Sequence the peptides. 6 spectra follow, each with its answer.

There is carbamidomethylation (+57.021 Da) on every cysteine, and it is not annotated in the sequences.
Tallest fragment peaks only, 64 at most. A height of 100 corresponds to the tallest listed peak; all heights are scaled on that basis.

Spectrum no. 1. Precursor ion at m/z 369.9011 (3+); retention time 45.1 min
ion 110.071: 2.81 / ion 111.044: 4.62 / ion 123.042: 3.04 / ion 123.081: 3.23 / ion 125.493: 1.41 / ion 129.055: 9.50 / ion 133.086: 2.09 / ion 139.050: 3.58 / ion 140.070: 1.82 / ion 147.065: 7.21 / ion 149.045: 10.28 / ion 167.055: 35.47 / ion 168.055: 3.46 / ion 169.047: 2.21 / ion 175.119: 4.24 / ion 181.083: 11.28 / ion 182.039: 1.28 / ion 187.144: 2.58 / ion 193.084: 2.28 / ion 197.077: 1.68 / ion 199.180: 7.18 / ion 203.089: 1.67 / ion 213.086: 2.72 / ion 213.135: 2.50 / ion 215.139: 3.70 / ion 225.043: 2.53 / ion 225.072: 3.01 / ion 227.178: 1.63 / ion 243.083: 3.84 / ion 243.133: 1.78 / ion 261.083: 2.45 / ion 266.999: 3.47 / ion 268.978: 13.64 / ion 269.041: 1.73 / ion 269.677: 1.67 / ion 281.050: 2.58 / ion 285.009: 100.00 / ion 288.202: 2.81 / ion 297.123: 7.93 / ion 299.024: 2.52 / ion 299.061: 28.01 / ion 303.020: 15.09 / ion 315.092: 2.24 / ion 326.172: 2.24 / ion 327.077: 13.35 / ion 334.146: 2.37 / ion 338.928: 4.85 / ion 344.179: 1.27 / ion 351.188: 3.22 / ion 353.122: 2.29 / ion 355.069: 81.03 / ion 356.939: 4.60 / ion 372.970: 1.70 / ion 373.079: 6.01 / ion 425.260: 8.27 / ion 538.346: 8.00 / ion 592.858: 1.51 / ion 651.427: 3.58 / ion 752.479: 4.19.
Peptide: LLETLIHLR
Estimated probability: 0.90
Elemental formula: C51H90N14O13 | Calculated monoisotopic mass: 1106.6812 Da | Intensity explained: 10% | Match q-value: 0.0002
Interpreted peaks: 175.119 (y1); 288.202 (y2); 425.260 (y3); 213.135 (y3 2+); 538.346 (y4); 269.677 (y4 2+); 651.427 (y5); 752.479 (y6); 227.178 (b2); 199.180 (a2); 110.071 (Imm-H)

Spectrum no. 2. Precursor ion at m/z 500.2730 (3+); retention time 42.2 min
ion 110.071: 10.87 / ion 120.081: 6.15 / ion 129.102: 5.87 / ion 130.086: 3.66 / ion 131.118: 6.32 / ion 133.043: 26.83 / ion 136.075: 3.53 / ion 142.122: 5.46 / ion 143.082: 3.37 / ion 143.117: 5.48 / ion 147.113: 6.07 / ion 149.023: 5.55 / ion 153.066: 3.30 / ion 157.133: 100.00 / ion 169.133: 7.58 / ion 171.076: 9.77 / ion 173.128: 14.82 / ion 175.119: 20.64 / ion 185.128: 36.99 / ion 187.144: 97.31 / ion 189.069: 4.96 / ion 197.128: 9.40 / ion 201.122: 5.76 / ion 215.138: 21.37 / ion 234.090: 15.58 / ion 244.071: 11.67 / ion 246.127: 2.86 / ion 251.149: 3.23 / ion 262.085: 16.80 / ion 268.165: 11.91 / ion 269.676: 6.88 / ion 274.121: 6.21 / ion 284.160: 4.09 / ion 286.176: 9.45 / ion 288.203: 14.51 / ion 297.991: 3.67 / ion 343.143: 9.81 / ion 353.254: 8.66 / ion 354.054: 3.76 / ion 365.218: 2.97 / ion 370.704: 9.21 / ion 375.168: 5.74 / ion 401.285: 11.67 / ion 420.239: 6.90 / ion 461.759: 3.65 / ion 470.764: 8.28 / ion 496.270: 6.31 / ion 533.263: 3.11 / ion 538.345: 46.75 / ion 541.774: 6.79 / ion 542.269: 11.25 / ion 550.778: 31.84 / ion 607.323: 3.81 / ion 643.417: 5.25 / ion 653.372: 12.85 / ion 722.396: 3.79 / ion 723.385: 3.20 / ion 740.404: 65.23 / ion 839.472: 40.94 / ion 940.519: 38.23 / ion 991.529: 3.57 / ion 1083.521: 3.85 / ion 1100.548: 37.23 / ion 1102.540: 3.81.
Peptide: ALTICTVSDHILR
Estimated probability: 0.99
Elemental formula: C64H111N19O20S | Calculated monoisotopic mass: 1497.7973 Da | Intensity explained: 84% | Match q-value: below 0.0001
Interpreted peaks: 175.119 (y1); 288.203 (y2); 401.285 (y3); 538.345 (y4); 269.676 (y4 2+); 653.372 (y5); 740.404 (y6); 370.704 (y6 2+); 839.472 (y7); 420.239 (y7 2+); 940.519 (y8); 470.764 (y8 2+); 1100.548 (y9); 550.778 (y9 2+); 607.323 (y10 2+); 185.128 (b2); 286.176 (b3); 722.396 (y6-H2O); 461.759 (y8-H2O 2+); 1083.521 (y9-NH3); 541.774 (y9-H2O 2+); 542.269 (y9-NH3 2+); 268.165 (b3-H2O); 157.133 (a2); 173.128 (internal-TV-CO); 187.144 (internal-LT-CO); 197.128 (internal-LT-H2O); 201.122 (internal-TV); 215.138 (internal-LT); 234.090 (internal-CT-CO); 246.127 (internal-IC-CO); 251.149 (internal-HI); 262.085 (internal-CT); 274.121 (internal-IC); 375.168 (internal-TIC); 110.071 (Imm-H); 133.043 (Imm-C(cam))

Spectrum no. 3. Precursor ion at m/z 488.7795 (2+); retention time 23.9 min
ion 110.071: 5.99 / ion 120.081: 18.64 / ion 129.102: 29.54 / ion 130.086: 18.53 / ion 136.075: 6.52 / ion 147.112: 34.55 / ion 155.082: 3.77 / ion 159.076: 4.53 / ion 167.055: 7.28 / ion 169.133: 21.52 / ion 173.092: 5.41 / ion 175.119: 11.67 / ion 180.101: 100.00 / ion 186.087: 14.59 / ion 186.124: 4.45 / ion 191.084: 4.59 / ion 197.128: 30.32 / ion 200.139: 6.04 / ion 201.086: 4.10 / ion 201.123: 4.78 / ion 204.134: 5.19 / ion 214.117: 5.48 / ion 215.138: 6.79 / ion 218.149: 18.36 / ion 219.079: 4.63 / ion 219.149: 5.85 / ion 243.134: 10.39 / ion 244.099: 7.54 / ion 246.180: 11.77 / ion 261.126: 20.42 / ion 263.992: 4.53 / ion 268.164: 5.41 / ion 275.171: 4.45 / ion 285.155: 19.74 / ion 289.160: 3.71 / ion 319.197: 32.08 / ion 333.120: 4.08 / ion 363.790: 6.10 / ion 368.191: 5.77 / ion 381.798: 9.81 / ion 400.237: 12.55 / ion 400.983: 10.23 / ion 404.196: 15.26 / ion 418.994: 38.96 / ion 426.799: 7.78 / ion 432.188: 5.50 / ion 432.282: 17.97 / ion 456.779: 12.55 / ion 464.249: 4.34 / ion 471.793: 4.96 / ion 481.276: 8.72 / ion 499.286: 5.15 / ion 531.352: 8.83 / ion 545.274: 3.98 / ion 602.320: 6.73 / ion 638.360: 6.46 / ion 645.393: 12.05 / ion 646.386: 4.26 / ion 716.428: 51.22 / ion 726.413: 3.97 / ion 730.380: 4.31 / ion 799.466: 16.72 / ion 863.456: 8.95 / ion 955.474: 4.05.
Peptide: LM[Oxidation]ANVLTAK
Estimated probability: 0.99
Elemental formula: C42H77N11O13S | Calculated monoisotopic mass: 975.5423 Da | Intensity explained: 46% | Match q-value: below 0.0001
Interpreted peaks: 147.112 (y1); 218.149 (y2); 319.197 (y3); 432.282 (y4); 531.352 (y5); 645.393 (y6); 716.428 (y7); 863.456 (y8); 261.126 (b2); 545.274 (b5); 129.102 (y1-H2O); 130.086 (y1-NH3); 200.139 (y2-H2O); 201.123 (y2-NH3); 799.466 (y8-CH4SO); 197.128 (b2-CH4SO); 268.164 (b3-CH4SO); 481.276 (b5-CH4SO); 456.779 (prec-CH4SO 2+); 285.155 (internal-ANV); 333.120 (internal-M[Oxidation]AN); 432.188 (internal-M[Oxidation]ANV)

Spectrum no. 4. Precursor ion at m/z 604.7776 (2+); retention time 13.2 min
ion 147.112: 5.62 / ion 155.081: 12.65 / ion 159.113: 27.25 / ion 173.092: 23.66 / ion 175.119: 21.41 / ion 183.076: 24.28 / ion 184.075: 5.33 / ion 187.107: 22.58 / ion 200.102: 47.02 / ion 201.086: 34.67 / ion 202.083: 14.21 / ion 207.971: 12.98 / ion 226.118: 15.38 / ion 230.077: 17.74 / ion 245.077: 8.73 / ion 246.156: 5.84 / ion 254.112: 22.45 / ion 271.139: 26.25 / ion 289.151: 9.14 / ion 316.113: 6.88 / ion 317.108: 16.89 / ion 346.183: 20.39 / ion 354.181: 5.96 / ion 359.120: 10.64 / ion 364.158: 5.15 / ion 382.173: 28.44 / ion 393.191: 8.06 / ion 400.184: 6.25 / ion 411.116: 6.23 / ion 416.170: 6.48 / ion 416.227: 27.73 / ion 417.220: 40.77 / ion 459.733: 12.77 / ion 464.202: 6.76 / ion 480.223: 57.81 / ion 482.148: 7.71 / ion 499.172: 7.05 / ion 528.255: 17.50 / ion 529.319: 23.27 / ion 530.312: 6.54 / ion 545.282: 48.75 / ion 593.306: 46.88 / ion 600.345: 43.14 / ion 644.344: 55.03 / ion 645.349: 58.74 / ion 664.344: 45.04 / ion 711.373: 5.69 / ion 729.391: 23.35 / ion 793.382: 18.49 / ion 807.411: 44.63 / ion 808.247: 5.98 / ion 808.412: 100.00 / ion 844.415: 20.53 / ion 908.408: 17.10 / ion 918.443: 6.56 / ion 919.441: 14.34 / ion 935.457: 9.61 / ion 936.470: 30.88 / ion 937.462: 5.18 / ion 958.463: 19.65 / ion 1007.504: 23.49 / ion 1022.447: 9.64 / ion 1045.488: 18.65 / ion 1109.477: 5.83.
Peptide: VSNDEAISM[Oxidation]AR
Estimated probability: 0.90
Elemental formula: C47H81N15O20S | Calculated monoisotopic mass: 1207.5503 Da | Intensity explained: 35% | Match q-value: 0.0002
Interpreted peaks: 175.119 (y1); 246.156 (y2); 393.191 (y3); 480.223 (y4); 593.306 (y5); 664.344 (y6); 793.382 (y7); 908.408 (y8); 1022.447 (y9); 1109.477 (y10); 187.107 (b2); 416.170 (b4); 416.227 (y4-CH4SO); 600.345 (y6-CH4SO); 729.391 (y7-CH4SO); 844.415 (y8-CH4SO); 958.463 (y9-CH4SO); 1045.488 (y10-CH4SO); 159.113 (a2); 316.113 (internal-DEA); 317.108 (internal-SND); 359.120 (internal-NDE)

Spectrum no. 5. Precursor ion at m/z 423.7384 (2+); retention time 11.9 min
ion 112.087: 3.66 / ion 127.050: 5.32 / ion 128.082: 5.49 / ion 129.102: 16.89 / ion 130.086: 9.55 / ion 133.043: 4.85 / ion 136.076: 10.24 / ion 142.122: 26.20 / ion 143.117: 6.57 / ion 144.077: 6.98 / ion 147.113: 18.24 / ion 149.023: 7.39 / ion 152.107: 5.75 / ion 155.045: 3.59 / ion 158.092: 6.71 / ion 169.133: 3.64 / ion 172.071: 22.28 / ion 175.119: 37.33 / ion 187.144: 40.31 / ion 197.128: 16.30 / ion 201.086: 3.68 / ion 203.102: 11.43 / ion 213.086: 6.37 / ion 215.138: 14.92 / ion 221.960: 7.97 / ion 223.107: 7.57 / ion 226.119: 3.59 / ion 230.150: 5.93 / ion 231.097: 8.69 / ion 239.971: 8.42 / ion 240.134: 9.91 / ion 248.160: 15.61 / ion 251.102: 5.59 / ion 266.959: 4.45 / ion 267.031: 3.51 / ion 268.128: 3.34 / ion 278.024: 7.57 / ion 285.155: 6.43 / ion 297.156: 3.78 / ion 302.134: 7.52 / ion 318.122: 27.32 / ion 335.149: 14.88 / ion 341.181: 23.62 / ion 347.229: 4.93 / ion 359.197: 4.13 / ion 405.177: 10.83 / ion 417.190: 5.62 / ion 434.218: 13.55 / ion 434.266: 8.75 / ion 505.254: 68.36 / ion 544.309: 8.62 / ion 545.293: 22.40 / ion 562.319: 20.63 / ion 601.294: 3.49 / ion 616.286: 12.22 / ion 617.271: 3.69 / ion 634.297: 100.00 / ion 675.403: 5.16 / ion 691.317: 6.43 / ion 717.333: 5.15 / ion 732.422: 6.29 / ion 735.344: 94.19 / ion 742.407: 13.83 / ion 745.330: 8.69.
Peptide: NGIQSVTK
Estimated probability: 0.99
Elemental formula: C35H63N11O13 | Calculated monoisotopic mass: 845.4607 Da | Intensity explained: 20% | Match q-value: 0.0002
Interpreted peaks: 147.113 (y1); 248.160 (y2); 347.229 (y3); 562.319 (y5); 675.403 (y6); 732.422 (y7); 172.071 (b2); 285.155 (b3); 129.102 (y1-H2O); 130.086 (y1-NH3); 230.150 (y2-H2O); 544.309 (y5-H2O); 545.293 (y5-NH3); 155.045 (b2-NH3); 268.128 (b3-NH3); 144.077 (a2)

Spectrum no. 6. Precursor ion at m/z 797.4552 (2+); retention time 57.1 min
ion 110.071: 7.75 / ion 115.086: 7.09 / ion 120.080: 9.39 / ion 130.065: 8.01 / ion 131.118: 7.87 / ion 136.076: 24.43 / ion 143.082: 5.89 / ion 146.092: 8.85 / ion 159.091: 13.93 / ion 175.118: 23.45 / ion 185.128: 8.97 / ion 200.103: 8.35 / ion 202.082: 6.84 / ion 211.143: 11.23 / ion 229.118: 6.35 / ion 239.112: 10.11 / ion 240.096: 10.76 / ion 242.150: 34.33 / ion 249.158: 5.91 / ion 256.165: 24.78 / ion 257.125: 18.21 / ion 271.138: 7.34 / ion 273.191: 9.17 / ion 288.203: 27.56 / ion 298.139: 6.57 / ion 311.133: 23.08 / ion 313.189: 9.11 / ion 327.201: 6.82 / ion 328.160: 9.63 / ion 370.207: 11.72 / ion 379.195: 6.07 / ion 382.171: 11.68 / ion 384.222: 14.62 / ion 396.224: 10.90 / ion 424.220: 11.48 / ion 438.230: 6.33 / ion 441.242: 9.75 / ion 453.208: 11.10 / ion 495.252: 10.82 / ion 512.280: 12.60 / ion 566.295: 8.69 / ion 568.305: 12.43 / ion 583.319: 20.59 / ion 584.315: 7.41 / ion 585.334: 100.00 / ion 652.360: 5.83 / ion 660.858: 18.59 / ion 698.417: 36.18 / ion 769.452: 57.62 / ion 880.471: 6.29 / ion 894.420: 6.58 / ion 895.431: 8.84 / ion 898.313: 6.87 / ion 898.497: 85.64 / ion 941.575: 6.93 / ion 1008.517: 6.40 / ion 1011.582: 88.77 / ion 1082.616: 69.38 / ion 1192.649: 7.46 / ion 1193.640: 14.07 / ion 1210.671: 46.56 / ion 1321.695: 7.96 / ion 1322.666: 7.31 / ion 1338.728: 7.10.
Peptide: AAIQQAIEALPAELR
Estimated probability: 0.99
Elemental formula: C70H120N20O22 | Calculated monoisotopic mass: 1592.8886 Da | Intensity explained: 74% | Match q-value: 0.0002
Interpreted peaks: 175.118 (y1); 288.203 (y2); 585.334 (y5); 698.417 (y6); 769.452 (y7); 898.497 (y8); 1011.582 (y9); 1082.616 (y10); 1210.671 (y11); 1338.728 (y12); 143.082 (b2); 256.165 (b3); 384.222 (b4); 512.280 (b5); 583.319 (b6); 568.305 (y5-NH3); 441.242 (y8-NH3 2+); 1192.649 (y11-H2O); 1193.640 (y11-NH3); 1321.695 (y12-NH3); 660.858 (y12-H2O 2+); 495.252 (b5-NH3); 566.295 (b6-NH3); 115.086 (a2); 185.128 (internal-AI); 200.103 (internal-QA); 211.143 (internal-LP); 242.150 (internal-IQ); 257.125 (internal-QQ); 298.139 (internal-PAE); 313.189 (internal-AIQ); 328.160 (internal-QQA); 370.207 (internal-IQQ)

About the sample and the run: Peptides were generated by digestion with trypsin. The mass spectrometer used was Q Exactive, with HCD as the fragmentation method.